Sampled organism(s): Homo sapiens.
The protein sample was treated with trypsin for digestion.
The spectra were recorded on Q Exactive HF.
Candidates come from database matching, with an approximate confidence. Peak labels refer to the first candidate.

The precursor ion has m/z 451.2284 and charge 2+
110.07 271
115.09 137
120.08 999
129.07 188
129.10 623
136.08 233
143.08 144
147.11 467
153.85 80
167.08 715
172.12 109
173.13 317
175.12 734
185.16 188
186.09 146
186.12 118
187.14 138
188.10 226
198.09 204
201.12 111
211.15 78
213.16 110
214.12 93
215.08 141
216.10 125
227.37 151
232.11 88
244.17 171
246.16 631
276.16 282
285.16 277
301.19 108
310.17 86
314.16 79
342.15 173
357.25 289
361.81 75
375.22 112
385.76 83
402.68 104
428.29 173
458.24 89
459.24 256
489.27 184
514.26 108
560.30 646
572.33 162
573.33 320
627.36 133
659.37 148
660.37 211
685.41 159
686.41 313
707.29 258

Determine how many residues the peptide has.
It contains 8 residues.

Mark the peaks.
y1+ (147.11); y2+ (276.16); y3+ (375.22); y4+ (489.27); y5+ (560.30); y6+ (659.37); b3+ (342.15); y1-H2O+ (129.10); a2+ (215.08); a3+ (314.16)

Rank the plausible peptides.
[-17.0265]-QMVANVEK (confidence 0.90)